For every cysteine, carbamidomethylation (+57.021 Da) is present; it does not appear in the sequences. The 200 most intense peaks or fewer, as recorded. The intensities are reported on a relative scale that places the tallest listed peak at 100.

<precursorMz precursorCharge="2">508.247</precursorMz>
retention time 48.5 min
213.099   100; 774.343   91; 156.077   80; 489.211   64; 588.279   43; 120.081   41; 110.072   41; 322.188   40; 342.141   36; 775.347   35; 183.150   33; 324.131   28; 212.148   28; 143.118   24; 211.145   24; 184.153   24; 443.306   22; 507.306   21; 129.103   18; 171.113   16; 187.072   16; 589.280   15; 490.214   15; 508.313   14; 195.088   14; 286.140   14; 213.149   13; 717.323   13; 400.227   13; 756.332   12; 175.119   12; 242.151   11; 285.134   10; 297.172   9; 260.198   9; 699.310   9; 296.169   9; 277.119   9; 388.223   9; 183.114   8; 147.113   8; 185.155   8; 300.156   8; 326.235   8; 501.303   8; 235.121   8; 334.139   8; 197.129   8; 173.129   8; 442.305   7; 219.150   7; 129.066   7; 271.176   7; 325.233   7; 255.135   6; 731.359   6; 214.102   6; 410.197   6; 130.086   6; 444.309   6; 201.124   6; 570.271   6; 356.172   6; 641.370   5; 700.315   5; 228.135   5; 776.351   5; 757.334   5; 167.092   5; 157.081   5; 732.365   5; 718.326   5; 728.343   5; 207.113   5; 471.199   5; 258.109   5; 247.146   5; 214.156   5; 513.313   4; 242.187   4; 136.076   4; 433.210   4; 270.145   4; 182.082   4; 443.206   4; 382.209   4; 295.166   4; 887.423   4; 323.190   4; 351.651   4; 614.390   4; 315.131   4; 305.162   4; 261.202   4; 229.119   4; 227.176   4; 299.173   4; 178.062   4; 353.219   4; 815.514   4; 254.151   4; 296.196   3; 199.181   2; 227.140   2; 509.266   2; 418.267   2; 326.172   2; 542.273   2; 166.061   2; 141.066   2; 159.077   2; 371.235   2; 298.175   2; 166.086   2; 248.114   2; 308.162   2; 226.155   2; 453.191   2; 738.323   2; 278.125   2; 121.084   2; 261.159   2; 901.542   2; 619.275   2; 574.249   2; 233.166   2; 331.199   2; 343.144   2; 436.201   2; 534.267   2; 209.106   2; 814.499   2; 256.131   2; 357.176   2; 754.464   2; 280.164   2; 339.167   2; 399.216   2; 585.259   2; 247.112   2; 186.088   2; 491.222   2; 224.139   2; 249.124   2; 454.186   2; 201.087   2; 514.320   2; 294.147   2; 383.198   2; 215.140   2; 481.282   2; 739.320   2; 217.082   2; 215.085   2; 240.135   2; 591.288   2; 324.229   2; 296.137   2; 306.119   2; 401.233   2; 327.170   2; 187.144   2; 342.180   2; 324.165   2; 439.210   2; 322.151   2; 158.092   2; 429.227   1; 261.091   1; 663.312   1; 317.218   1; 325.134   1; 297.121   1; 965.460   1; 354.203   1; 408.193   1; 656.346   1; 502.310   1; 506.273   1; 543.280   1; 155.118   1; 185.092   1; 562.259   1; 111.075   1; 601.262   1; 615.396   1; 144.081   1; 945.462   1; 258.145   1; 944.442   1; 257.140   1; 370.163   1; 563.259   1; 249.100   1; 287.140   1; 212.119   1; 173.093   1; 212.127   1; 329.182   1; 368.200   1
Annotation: 213.099 y_2, 774.343 y_7, 156.077 y_1, 489.211 y_4, 588.279 y_5, 120.081 imm F, 110.072 imm H, 342.141 y_3, 775.347 y_7 isotope, 324.131 y_3-18, 143.118 int. GI-28, 171.113 int. GI, 187.072 int. GE, 589.280 y_5 isotope, 490.214 y_4 isotope, 195.088 y_2-18, 286.140 int. GEV, 717.323 y_6, 756.332 y_7-18, 242.151 b_3, 699.310 y_6-18, 277.119 int. FE, 300.156 int. IGE, 334.139 int. FEG, 219.150 int. VF-28, 129.066 b_2, 271.176 a_4, 214.102 y_2 isotope, 201.124 int. EV-28, 570.271 y_5-18, 700.315 y_6-18 isotope, 228.135 int. GIG, 776.351 y_7 2nd isotope, 757.334 y_7-18 isotope, 157.081 y_1 isotope, 718.326 y_6 isotope, 471.199 y_4-18, 247.146 int. VF, 214.156 a_3, 433.210 int. GEVF, 887.423 y_8, 229.119 int. EV, 299.173 b_4, 159.077 int. GE-28, 278.125 int. FE isotope, 121.084 imm F isotope, 343.144 y_3 isotope, 357.176 int. GIGE, 491.222 y_4 2nd isotope, 224.139 b_3-18, 249.124 int. FE-28, 325.134 y_3-18 isotope, 656.346 b_7-18, 111.075 imm H isotope, 944.442 y_9
First choice: AGIGEVFEGH
Reliability: 0.99
Elemental formula: C45H66N12O15 | Calculated mass: 1014.4771 Da | Matched intensity: 56% | Bonds covered: 9 of 9 | Protein match: Cytoplasmic dynein 1 intermediate chain 1 (DYNC1I1, O14576) | Location: 474-483 | Species: Homo sapiens | Neutral mass: 1014.479 Da | Order taken from the database: none

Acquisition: The analysed material came from Homo sapiens. Fragmented using HCD.